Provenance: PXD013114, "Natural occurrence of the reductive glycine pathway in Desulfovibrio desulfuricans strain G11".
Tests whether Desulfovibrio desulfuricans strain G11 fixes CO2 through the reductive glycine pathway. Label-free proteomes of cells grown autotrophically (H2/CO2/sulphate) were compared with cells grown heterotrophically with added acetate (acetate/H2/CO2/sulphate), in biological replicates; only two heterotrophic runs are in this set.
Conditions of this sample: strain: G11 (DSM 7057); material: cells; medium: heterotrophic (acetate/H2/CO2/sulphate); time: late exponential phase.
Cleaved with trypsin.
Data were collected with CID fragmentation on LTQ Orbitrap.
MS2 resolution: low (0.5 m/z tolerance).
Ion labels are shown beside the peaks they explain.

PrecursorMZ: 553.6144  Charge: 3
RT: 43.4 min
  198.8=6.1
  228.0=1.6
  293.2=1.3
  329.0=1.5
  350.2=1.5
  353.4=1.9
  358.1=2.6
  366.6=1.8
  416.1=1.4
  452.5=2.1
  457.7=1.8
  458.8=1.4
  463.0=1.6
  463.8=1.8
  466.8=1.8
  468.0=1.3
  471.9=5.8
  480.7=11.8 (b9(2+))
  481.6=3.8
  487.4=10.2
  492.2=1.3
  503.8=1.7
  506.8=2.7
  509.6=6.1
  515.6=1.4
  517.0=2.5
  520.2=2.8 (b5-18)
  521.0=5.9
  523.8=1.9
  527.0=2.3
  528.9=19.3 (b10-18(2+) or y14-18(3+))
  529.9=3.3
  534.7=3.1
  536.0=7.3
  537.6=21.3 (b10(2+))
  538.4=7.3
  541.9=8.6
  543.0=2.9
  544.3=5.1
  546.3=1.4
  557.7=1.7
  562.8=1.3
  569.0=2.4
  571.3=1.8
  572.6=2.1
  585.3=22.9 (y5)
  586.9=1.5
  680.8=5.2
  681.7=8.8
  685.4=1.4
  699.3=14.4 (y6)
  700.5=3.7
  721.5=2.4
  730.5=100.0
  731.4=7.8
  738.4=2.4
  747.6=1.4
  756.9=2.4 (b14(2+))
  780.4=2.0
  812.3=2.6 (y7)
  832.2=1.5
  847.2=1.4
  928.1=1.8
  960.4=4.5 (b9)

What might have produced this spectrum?
GTHQNPPDLNPNNLK (0.99)